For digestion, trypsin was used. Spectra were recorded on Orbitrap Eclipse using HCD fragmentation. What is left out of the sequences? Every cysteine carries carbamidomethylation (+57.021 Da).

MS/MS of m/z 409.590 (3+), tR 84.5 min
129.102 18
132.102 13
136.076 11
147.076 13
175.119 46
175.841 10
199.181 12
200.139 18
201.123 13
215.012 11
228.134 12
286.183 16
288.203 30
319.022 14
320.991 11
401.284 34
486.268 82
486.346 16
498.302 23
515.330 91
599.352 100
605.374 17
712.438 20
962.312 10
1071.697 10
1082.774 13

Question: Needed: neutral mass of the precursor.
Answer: 1225.748 Da, calculated as (m/z − 1.00728) × 3.

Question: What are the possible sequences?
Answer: LRTDLLNIIR (confident, 99%)

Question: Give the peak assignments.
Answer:
| m/z | ion |
|---|---|
| 175.119 | y1 |
| 200.139 | LN-CO internal |
| 228.134 | LN internal |
| 288.203 | y2 |
| 401.284 | y3 |
| 486.268 | b4 |
| 498.302 | y4-NH3 |
| 515.330 | y4 |
| 599.352 | b5 |
| 712.438 | b6 |